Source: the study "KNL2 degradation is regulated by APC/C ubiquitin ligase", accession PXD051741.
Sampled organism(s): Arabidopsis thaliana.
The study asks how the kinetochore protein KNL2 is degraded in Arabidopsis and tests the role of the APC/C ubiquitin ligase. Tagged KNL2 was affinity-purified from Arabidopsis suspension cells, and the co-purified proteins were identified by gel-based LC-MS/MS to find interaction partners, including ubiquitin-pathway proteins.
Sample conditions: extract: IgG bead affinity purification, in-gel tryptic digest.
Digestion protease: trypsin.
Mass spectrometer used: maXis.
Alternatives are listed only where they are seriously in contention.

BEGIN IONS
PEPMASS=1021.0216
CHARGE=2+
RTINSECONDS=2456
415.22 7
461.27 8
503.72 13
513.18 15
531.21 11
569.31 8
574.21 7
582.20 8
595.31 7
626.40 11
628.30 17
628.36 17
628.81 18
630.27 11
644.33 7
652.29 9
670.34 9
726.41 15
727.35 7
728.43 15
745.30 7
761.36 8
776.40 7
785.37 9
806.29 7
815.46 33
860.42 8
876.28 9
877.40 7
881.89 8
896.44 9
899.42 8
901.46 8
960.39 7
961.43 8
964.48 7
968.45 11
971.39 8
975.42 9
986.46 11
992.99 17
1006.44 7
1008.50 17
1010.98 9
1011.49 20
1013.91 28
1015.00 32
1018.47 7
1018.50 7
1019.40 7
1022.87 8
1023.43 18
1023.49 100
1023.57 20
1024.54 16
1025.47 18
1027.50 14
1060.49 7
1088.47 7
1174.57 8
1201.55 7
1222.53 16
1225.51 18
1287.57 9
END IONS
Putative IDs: none found